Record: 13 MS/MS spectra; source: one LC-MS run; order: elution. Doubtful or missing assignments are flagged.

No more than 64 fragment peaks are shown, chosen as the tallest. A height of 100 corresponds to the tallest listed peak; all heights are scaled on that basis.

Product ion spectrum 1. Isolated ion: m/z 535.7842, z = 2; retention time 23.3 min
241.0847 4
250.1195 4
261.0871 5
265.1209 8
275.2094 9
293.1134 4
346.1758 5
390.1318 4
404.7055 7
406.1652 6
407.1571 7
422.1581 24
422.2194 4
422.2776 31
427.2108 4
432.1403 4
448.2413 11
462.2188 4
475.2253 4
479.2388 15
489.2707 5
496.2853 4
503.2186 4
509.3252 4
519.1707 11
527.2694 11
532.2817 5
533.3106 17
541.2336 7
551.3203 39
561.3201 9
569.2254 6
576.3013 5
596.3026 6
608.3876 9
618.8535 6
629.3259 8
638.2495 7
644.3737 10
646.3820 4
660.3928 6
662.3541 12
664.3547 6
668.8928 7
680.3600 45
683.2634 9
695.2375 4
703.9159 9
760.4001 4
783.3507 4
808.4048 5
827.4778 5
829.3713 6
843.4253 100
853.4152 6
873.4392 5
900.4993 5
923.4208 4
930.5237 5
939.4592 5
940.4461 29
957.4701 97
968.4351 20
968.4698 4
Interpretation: INYEEFKK
Chance of being right: 99%
Molecular formula: C50H75N11O15; Organism: Homo sapiens
Annotated peaks: {"internal YE-CO": 265.1209, "y2": 275.2094, "internal YE": 293.1134, "internal EEF": 406.1652, "internal NYE": 407.1571, "internal YEE": 422.1581, "y6²⁺": 422.2194, "y3": 422.2776, "y7²⁺": 479.2388, "b4-NH3": 503.2186, "p-NH3²⁺": 527.2694, "y4-H2O": 533.3106, "y4": 551.3203, "internal YEEF": 569.2254, "y5-H2O": 662.3541, "y5": 680.3600, "y6": 843.4253, "y7-H2O": 939.4592, "y7-NH3": 940.4461, "y7": 957.4701}

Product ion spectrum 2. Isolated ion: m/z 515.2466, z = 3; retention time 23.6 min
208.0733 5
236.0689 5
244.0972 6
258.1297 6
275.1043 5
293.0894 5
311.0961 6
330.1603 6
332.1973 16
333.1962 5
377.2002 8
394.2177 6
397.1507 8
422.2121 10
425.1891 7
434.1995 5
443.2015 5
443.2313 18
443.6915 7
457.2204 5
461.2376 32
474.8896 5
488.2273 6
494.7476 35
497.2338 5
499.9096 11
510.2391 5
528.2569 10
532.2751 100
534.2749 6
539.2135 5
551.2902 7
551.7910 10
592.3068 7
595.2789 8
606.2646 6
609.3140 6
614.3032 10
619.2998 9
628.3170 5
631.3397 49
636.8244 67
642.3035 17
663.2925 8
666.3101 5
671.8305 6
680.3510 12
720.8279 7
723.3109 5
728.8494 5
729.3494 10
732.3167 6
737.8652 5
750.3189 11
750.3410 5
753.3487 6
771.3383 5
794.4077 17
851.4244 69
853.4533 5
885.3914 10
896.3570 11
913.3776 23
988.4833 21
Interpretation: DS[Dehydrated]SGNLHGYVAEGGAK
Chance of being right: 35%
Not ruled out: D[Dehydrated]SSGNLHGYVAEGGAK (35%); DSS[Dehydrated]GNLHGYVAEGGAK (15%)
Organism: Homo sapiens
Annotated peaks for the leading candidate: {"a3": 244.0972, "y6-NH3²⁺": 258.1297, "b4-H2O": 311.0961, "y4": 332.1973, "y5-H2O": 443.2313, "internal HGYV": 457.2204, "y5": 461.2376, "y10²⁺": 494.7476, "y6": 532.2751, "b6-NH3": 539.2135, "y11²⁺": 551.2902, "y13-NH3²⁺": 628.3170, "y7": 631.3397, "y13²⁺": 636.8244, "y14-NH3²⁺": 671.8305, "b8-H2O": 732.3167, "b8": 750.3189, "y8": 794.4077, "y9": 851.4244, "a9": 885.3914, "b9-NH3": 896.3570, "b9": 913.3776, "y10": 988.4833}

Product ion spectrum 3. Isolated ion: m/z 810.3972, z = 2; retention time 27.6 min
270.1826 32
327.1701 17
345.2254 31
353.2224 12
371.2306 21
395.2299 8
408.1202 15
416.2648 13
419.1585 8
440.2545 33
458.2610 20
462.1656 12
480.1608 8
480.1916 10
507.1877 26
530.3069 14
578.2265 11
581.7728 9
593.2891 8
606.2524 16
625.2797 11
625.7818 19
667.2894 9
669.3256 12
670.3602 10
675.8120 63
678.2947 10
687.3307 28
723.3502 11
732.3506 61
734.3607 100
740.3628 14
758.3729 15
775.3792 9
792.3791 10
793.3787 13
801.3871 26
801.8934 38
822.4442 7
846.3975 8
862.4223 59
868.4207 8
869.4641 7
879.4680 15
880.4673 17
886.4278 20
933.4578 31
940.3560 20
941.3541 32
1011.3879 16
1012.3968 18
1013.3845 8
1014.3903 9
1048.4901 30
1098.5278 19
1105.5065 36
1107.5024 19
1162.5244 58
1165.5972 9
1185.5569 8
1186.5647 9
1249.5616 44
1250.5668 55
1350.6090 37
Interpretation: GVLTSGGDAQGM[Oxidation]NAAVR
Chance of being right: 99%
Molecular formula: C64H110N22O25S
Annotated peaks: {"b3": 270.1826, "y3": 345.2254, "b4-H2O": 353.2224, "b4": 371.2306, "y4": 416.2648, "b5-H2O": 440.2545, "b5": 458.2610, "y5": 530.3069, "y12²⁺": 581.7728, "y13-CH4SO²⁺": 593.2891, "y13²⁺": 625.2797, "y14-NH3²⁺": 667.2894, "b8-H2O": 669.3256, "y7-CH4SO": 670.3602, "y14²⁺": 675.8120, "b8": 687.3307, "y15-H2O²⁺": 723.3502, "y15²⁺": 732.3506, "y7": 734.3607, "b9-H2O": 740.3628, "b9": 758.3729, "p-H2O²⁺": 801.3871, "p-NH3²⁺": 801.8934, "y8": 862.4223, "b10-H2O": 868.4207, "y9-CH4SO": 869.4641, "b10": 886.4278, "y9": 933.4578, "y10": 1048.4901, "y12-CH4SO": 1098.5278, "y11": 1105.5065, "y12": 1162.5244, "y13-CH4SO": 1185.5569, "y13-CH4SO 13C": 1186.5647, "y13": 1249.5616, "y13 13C": 1250.5668, "y14": 1350.6090}

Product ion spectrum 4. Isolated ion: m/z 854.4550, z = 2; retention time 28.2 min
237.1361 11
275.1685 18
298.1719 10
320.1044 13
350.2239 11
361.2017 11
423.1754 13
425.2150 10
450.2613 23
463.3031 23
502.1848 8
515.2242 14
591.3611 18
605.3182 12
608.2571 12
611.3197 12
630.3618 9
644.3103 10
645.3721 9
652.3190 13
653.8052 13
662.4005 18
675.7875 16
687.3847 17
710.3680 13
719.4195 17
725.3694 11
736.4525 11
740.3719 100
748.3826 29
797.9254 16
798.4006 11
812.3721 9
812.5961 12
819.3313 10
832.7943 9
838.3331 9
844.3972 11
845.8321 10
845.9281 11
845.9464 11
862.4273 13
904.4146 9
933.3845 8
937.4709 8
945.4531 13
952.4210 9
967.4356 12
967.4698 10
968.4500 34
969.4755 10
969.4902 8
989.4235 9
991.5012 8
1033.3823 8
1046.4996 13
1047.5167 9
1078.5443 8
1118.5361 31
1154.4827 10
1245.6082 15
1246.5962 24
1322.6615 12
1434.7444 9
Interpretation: IVHIQAGQC[Propionamide]GNQIGAK
Chance of being right: 50%
Not ruled out: IVHLQAGQC[Propionamide]GNQIGAK (50%)
Annotated peaks for the leading candidate: {"y3": 275.1685, "b3": 350.2239, "b4": 463.3031, "b5": 591.3611, "y6": 630.3618, "b6-NH3": 645.3721, "b12-NH3²⁺": 652.3190, "b6": 662.4005, "y7": 687.3847, "b7": 719.4195, "y14²⁺": 748.3826, "y15²⁺": 797.9254, "y8-NH3": 844.3972, "p-NH3²⁺": 845.9464, "y10": 1046.4996, "b10": 1078.5443, "y12": 1245.6082}

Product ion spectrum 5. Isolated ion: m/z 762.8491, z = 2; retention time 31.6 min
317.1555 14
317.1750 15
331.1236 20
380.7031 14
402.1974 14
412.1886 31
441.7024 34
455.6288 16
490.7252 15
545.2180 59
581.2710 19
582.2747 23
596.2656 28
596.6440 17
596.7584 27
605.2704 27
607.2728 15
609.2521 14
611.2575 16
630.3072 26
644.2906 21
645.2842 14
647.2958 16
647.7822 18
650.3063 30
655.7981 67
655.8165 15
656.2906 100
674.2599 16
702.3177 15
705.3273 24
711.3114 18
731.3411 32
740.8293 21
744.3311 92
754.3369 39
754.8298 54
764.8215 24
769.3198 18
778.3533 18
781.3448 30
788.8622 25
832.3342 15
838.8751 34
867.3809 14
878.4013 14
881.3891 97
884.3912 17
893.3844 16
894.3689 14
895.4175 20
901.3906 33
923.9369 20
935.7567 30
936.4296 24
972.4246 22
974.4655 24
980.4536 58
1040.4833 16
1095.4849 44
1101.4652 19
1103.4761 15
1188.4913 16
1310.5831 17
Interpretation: DVTNN[Deamidated]VHYENYR
Chance of being right: 99%
Molecular formula: C65H93N19O24; Organism: Homo sapiens
Annotated peaks: {"internal TNN[Deamidated]": 331.1236, "b4-H2O": 412.1886, "y7²⁺": 490.7252, "b5": 545.2180, "y4": 581.2710, "y9-H2O²⁺": 596.2656, "y9-NH3²⁺": 596.7584, "y9²⁺": 605.2704, "b6": 644.2906, "y10²⁺": 655.7981, "y11²⁺": 705.3273, "y5": 744.3311, "p-NH3²⁺": 754.3369, "b7": 781.3448, "y6": 881.3891, "y7": 980.4536, "y8": 1095.4849, "y10": 1310.5831}

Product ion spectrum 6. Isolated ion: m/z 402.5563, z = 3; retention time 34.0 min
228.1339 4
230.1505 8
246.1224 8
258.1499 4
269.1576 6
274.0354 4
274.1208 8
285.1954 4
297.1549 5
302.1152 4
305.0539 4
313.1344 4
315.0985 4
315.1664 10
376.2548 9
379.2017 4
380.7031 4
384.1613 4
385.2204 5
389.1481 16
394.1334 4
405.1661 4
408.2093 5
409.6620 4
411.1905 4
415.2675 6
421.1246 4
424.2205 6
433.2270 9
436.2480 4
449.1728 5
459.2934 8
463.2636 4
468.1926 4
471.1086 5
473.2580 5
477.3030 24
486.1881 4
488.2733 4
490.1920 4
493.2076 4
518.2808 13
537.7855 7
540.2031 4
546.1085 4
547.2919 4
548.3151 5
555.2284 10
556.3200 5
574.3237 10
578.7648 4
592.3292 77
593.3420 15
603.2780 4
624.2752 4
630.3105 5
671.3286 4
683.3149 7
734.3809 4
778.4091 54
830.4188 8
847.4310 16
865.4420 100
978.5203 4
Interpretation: IGGLSWDTTKK
Chance of being right: 99%
Molecular formula: C54H88N14O17; Organism: Homo sapiens
Annotated peaks: {"b3": 228.1339, "y4-H2O²⁺": 230.1505, "internal SW-CO": 246.1224, "internal SW": 274.1208, "internal WD": 302.1152, "internal GGLS": 315.1664, "y3": 376.2548, "y6-H2O²⁺": 380.7031, "internal SWD": 389.1481, "y7-H2O²⁺": 424.2205, "y7²⁺": 433.2270, "y4-H2O": 459.2934, "y4": 477.3030, "internal SWDT": 490.1920, "y9²⁺": 518.2808, "y10-H2O²⁺": 537.7855, "y5-H2O": 574.3237, "y5": 592.3292, "y6": 778.4091, "y7-H2O": 847.4310, "y7": 865.4420, "y8": 978.5203}

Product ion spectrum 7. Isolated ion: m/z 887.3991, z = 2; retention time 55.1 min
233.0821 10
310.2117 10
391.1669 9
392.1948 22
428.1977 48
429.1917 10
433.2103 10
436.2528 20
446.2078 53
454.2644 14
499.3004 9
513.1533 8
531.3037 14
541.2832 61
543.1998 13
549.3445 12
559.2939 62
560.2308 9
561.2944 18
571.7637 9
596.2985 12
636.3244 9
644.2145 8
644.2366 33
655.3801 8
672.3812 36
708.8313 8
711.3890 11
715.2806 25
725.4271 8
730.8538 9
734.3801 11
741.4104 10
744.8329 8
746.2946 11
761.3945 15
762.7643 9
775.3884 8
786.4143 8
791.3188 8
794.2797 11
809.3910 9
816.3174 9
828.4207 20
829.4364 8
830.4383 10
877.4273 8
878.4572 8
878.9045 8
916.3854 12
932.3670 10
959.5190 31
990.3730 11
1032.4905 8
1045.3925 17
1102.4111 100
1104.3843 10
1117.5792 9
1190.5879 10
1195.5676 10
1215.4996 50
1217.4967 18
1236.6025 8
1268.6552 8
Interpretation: GC[Propionamide]ITIIGGGDTATC[Trioxidation]C[Propionamide]AK
Chance of being right: 90%
Molecular formula: C69H120N20O28S3; Organism: Homo sapiens
Annotated peaks: {"y3": 392.1948, "b4-H2O": 428.1977, "b4": 446.2078, "b5-H2O": 541.2832, "y4": 543.1998, "b5": 559.2939, "y5": 644.2366, "b6": 672.3812, "b7-H2O": 711.3890, "y6": 715.2806, "b8": 786.4143, "y7": 816.3174, "y10": 1045.3925, "y11": 1102.4111, "y12": 1215.4996}

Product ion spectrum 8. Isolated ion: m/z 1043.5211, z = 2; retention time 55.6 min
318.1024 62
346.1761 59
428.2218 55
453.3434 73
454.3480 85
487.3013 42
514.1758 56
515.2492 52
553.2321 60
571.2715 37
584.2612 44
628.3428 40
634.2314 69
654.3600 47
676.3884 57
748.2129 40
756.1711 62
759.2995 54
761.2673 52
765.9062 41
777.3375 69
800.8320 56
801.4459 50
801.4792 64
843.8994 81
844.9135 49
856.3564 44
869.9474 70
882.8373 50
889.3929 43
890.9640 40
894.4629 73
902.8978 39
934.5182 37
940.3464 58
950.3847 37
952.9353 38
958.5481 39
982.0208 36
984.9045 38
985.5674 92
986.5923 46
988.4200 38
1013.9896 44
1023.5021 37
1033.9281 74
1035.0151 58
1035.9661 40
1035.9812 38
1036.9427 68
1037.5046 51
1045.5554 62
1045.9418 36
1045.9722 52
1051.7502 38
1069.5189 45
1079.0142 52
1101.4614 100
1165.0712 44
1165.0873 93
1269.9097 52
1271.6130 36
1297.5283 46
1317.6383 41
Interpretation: ALNTDNYGHDLASVQALQR
Chance of being right: 25%
Annotated peaks: {"y4": 487.3013, "b5": 515.2492, "y7": 801.4459, "y15²⁺": 843.8994, "y9": 985.5674, "p-NH3²⁺": 1035.0151, "b10": 1101.4614}

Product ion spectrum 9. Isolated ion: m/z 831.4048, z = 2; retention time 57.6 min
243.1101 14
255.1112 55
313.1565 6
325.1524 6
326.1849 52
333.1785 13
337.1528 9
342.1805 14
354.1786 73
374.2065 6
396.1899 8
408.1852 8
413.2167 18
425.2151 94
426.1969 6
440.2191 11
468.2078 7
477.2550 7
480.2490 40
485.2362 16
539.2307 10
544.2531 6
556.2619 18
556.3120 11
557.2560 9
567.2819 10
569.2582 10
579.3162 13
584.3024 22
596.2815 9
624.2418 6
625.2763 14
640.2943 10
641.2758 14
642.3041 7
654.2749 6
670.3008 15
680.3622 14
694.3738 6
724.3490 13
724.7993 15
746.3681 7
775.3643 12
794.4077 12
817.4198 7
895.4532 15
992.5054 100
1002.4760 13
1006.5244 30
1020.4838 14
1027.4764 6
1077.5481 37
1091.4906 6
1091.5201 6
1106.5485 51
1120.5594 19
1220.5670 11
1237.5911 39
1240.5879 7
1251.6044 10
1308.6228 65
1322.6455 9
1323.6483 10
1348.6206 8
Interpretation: NQVAMNP[Oxidation]T[Dehydrated]NTIFDAK
Chance of being right: 30%
Annotated peaks: {"b2": 243.1101, "b3-NH3": 325.1524, "y3": 333.1785, "b3": 342.1805, "b4-NH3": 396.1899, "b4": 413.2167, "y4": 480.2490, "b5": 544.2531, "b6-H2O": 640.2943, "b6-NH3": 641.2758, "y6": 694.3738}

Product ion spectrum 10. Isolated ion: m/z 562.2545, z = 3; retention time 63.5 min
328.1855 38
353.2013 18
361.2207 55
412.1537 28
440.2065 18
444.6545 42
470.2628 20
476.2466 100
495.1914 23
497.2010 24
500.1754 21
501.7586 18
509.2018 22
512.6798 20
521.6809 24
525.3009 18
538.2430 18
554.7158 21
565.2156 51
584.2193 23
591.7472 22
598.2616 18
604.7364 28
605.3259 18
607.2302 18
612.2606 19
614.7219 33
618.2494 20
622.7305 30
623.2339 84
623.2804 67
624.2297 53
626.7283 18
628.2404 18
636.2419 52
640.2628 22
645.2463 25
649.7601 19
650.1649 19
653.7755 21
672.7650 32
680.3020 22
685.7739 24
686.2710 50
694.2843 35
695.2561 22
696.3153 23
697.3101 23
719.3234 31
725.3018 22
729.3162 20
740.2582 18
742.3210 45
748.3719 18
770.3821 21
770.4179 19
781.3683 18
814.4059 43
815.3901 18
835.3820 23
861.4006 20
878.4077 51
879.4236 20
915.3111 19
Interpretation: AILVDLEPGTM[Oxidation]DSVR with an iron(III) ion in place of three protons (+52.911 Da); the site is not settled
Chance of being right: 35%
Annotated peaks: {"y3": 361.2207, "y4": 476.2466, "b5": 565.2156, "y5": 623.2804, "y12²⁺": 694.2843, "y8-CH4SO": 814.4059, "y8": 878.4077}

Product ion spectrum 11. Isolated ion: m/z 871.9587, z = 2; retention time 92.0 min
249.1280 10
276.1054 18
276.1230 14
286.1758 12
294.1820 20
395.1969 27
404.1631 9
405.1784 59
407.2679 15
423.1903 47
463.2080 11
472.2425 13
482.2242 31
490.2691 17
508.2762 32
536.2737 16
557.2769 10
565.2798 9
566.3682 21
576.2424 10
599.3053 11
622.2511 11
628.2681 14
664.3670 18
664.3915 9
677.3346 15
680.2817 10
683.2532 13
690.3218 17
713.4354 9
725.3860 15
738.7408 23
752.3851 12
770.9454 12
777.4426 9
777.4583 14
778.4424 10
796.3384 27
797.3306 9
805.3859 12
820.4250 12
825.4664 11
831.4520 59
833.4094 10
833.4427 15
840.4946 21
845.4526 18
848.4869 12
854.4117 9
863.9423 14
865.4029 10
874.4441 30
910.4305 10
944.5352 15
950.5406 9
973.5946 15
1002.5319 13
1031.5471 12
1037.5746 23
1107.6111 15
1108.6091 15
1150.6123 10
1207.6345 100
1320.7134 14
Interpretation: SSTFIGNSTAIQELFK
Chance of being right: 99%
Molecular formula: C78H123N19O26; Organism: Homo sapiens
Annotated peaks: {"b3": 276.1230, "internal TAI": 286.1758, "y2": 294.1820, "a4": 395.1969, "b4-H2O": 405.1784, "y3": 407.2679, "b4": 423.1903, "a5": 508.2762, "b5": 536.2737, "y5": 664.3670, "b7-NH3": 690.3218, "y13-H2O²⁺": 725.3860, "y6": 777.4583, "y7-NH3": 831.4520, "y7": 848.4869, "y10": 1150.6123, "y11": 1207.6345, "y12": 1320.7134}

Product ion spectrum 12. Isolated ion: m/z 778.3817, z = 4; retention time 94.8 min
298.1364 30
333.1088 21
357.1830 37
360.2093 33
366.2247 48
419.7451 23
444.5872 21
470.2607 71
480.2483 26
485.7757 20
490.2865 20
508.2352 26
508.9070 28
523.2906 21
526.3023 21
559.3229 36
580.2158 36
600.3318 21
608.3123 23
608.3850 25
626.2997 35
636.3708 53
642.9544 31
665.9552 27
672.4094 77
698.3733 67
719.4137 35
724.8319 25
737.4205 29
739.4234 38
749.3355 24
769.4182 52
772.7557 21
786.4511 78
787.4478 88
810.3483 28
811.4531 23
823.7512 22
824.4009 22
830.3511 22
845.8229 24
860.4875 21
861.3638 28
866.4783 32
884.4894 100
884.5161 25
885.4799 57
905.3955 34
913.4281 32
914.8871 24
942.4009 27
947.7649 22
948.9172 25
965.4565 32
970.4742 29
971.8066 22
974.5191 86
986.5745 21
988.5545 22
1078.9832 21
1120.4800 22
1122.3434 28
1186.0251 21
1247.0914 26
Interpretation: TVPPAVTGITFLSGGQSEEEASINLNAINK with an iron(III) ion in place of three protons (+52.911 Da) (unlocalised)
Chance of being right: 40%
Annotated peaks: {"y5": 559.3229, "y6": 672.4094, "y13²⁺": 749.3355, "y7-NH3": 769.4182, "y7": 786.4511, "y17-NH3²⁺": 905.3955, "y18-NH3²⁺": 948.9172, "y9": 986.5745, "y20-NH3²⁺": 1078.9832, "y22-NH3²⁺": 1186.0251}

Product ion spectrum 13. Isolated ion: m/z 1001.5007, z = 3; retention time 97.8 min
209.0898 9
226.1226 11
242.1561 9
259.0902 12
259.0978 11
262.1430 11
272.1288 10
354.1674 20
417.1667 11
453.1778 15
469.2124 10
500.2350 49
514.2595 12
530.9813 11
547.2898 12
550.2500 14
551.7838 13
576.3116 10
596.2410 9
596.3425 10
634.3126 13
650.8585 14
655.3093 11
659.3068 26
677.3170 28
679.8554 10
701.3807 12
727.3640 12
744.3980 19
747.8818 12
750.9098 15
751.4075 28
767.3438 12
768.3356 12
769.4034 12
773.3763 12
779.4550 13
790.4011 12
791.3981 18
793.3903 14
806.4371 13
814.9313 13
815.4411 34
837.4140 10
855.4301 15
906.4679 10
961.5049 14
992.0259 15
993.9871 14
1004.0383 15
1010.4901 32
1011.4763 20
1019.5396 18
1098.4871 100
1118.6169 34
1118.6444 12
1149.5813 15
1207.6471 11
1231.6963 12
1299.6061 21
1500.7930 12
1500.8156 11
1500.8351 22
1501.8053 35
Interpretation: EIAEAYLGYPVTNAVITVPAYFNDSQR[Deamidated]
Chance of being right: 45%
Not ruled out: EIAEAYLGYPVTNAVITVPAYFN[Deamidated]DSQR (25%); EIAEAYLGYPVTNAVITVPAYFNDSQ[Deamidated]R (10%)
Annotated peaks for the leading candidate: {"b5": 514.2595, "b6-H2O": 659.3068, "b6": 677.3170, "y6": 767.3438, "b7": 790.4011, "y14²⁺": 791.3981, "b9": 1010.4901, "y9": 1098.4871}

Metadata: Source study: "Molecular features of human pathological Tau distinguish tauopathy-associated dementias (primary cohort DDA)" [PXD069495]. Organism of origin: Homo sapiens. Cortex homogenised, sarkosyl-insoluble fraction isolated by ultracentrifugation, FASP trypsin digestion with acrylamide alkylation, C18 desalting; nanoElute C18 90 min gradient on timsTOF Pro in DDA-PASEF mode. Sample conditions: material: cerebral cortex; clinical group: Alzheimer disease; extract: sarkosyl-insoluble fraction. The digestion used trypsin. Data were collected on timsTOF Pro.